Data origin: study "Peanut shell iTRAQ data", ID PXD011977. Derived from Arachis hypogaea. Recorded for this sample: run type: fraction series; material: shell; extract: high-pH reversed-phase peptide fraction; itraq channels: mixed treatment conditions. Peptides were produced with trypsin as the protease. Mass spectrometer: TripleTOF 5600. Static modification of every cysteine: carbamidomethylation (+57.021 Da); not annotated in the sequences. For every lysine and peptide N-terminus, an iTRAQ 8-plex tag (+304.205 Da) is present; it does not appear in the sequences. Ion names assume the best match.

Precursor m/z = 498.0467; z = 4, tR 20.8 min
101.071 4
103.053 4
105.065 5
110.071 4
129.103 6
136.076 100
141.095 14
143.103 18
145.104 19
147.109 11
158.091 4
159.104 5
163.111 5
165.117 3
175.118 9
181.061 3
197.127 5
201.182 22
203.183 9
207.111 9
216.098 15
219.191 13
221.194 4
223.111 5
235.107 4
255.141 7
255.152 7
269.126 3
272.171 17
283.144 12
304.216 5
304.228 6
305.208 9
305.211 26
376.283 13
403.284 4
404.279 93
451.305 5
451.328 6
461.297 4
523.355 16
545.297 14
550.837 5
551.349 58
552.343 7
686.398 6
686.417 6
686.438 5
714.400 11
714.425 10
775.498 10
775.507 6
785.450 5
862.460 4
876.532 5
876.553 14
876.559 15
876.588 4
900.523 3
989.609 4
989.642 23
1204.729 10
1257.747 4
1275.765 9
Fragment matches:
y1: 175.118
y2: 272.171
y4: 775.507
y5: 876.559
y6: 989.642
y8: 1204.729
y9: 1275.765
b1: 404.279
b2: 551.349
b4: 785.450
y1-NH3: 158.091
y2-NH3: 255.141
y7-NH3++: 550.837
y9-H2O: 1257.747
a1: 376.283
a2: 523.355
a3: 686.417
YA-CO internal: 207.111
SQ internal: 216.098
YA internal: 235.107
Imm-Q: 101.071
Imm-Y: 136.076
cleaved tag: 305.211
First choice: VFYASQLTAKPR (very high, 99%)
Modified residues: only the fixed ones | Calculated monoisotopic mass: 1988.1669 Da | Intensity explained: 59% | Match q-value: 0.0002 | Precursor neutral mass: 1988.158 Da | Order not fixed by the main ion series: S5-Q6, A9-K10